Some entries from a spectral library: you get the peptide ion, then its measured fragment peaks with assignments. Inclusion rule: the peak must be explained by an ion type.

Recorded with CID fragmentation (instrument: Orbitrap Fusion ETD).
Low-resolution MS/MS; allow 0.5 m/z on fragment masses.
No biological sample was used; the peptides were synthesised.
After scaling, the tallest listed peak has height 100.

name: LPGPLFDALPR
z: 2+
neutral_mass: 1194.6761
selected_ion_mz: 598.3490
m_z: [183.1, 211.1, 268.2, 272.1, 365.3, 385.3, 450.3, 456.3, 457.2, 464.9, 478.4, 493.4, 541.8, 571.3, 572.2, 589.1, 625.4, 718.4, 719.3, 740.4, 741.5, 811.5, 831.5, 924.6, 928.5, 929.5, 985.5, 986.5, 1082.6]
y: [2, 5, 4, 10, 4, 4, 4, 32, 4, 17, 3, 13, 100, 22, 3, 30, 3, 25, 4, 19, 3, 3, 5, 5, 11, 4, 36, 8, 3]
ion: ["a_2", "b_2", "b_3", "y_2", "b_4", "y_3", "a_5", "y_4", "y_4 13C", "y_8++", "b_5", "y_9++", "y_10++", "y_5", "y_5 13C", "parent-H2O++", "b_6", "y_6", "y_6 13C", "b_7", "b_7 13C", "b_8", "y_7", "b_9", "y_8", "y_8 13C", "y_9", "y_9 13C", "y_10"]
Posterior probability: 0.99